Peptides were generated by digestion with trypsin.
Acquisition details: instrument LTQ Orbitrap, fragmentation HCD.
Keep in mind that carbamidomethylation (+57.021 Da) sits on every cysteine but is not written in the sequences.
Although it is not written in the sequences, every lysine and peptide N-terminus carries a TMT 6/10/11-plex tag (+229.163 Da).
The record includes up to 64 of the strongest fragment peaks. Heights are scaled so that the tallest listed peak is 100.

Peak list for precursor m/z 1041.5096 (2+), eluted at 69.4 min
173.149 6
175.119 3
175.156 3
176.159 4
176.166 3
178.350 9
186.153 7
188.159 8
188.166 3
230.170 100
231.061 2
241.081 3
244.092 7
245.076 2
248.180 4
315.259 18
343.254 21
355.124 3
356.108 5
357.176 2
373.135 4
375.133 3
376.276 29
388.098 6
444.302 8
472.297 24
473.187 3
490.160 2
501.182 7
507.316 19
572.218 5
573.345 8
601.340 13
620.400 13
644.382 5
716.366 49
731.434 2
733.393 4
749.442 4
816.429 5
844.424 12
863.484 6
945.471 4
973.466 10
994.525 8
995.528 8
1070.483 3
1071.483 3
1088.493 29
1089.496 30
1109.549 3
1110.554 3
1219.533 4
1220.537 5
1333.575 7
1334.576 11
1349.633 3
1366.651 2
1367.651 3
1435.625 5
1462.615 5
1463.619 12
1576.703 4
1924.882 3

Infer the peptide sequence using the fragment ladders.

The precursor sits at m/z 1041.5096 with charge 2+, so the neutral mass is 2081.005 Da.

Start at 19.018 (water plus a proton) and follow the y series from the C-terminus:
y1 376.276: +357.258 = K(+229.16)
y2 507.316: +131.040 = M
y3 620.400: +113.084 = L/I
y4 749.442: +129.042 = E
y5 863.484: +114.042 = N
y6 994.525: +131.041 = M
y7 1109.549: +115.024 = D
y9 1366.651: +257.102 = perhaps A + W, or C(+57.02) + P, or E + Q (order unknown)
Remainder from the last y ion to MH+: 715.36 = residues left unassigned

Series: b; read from: N-terminus; start: a proton (1.007):
b1 343.254: +342.247 = L/I with the terminal +229.16
b2 472.297: +129.043 = E
b3 601.340: +129.043 = E
b4 716.366: +115.026 = D
b5 844.424: +128.058 = Q
b6 973.466: +129.042 = E
b7 1088.493: +115.027 = D
b8 1219.533: +131.040 = M
b9 1333.575: +114.042 = N
b10 1462.615: +129.040 = E
Gap between the last b ion and the whole peptide (MH+, less water): 601.39 = residues left unassigned

This spectrum was matched to LEEDQEDMNELMK, which has a computed mass of 2081.006 Da. Note that the steps do not separate L from I.

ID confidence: confident, 99%
What each peak is:
- 230.17: intact tag
- 244.09: DQ internal
- 245.08: ED internal
- 315.26: a1+
- 343.25: b1+
- 355.12: EDQ-H2O internal
- 357.18: NEL internal
- 373.14: EDQ internal
- 375.13: MNE internal
- 376.28: y1+
- 444.30: a2+
- 472.30: b2+
- 490.16: EDMN internal
- 507.32: y2+
- 573.35: a3+
- 601.34: b3+
- 620.40: y3+
- 716.37: b4+
- 731.43: y4-H2O+
- 749.44: y4+
- 816.43: a5+
- 844.42: b5+
- 863.48: y5+
- 945.47: a6+
- 973.47: b6+
- 994.53: y6+
- 995.53: y6+ M+1
- 1070.48: b7-H2O+
- 1071.48: b7-H2O+ M+1
- 1088.49: b7+
- 1089.50: b7+ M+1
- 1109.55: y7+
- 1110.55: y7+ M+1
- 1219.53: b8+
- 1220.54: b8+ M+1
- 1333.58: b9+
- 1349.63: y9-NH3+
- 1366.65: y9+
- 1367.65: y9+ M+1
- 1462.62: b10+